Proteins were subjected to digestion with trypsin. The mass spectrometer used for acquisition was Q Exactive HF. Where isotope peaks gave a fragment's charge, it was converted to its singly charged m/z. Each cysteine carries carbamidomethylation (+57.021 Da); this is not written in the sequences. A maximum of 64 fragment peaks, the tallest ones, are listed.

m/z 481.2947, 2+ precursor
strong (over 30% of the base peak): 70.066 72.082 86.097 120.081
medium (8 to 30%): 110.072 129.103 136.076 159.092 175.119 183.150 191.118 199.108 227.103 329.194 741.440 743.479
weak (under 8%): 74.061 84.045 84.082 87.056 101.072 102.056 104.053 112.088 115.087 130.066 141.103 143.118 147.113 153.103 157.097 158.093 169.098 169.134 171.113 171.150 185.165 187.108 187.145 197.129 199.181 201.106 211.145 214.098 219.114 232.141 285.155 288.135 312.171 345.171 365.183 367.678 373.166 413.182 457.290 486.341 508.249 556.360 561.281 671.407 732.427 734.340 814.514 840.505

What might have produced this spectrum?
  FAGSLLVVR (good)

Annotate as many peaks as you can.
72.082	V immonium
86.097	L/I immonium
112.088	R-17 immonium
120.081	F immonium
158.093	y1-17
175.119	y1
191.118	a2
219.114	b2
486.341	y4
743.479	y7
814.514	y8